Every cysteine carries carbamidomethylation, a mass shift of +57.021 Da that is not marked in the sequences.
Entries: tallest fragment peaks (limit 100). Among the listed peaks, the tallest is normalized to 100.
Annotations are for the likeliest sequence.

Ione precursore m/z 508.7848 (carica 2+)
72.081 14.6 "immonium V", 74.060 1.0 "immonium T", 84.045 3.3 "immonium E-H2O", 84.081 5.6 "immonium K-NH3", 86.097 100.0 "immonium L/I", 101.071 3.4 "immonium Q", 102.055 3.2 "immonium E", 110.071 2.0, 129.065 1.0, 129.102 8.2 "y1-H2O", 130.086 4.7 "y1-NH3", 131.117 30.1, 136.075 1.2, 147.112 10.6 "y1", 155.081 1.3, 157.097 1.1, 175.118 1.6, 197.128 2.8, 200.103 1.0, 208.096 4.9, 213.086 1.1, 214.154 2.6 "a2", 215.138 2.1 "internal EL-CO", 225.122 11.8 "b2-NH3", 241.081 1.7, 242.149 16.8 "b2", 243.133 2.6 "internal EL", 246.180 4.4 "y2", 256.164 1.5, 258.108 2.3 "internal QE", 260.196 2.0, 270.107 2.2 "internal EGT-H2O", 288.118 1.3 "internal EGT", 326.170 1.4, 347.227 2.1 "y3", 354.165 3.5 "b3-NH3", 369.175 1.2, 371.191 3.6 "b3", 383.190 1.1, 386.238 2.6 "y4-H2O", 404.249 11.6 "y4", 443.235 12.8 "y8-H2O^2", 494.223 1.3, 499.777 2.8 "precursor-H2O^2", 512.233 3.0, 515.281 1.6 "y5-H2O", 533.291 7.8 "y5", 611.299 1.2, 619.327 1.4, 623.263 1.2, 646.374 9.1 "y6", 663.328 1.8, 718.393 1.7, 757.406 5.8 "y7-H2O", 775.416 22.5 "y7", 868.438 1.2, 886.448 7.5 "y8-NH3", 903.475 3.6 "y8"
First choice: LQELEGTVK [0.99]
Modifications: none
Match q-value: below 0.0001
Species: Sparus aurata
Order taken from the database: none

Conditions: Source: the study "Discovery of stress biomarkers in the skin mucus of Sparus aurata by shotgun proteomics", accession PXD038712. Organism(s): Sparus aurata. Recorded for this sample: material: skin mucus; treatment: hypoxia. The digesting enzyme was trypsin. Mass spectrometer used: Q Exactive.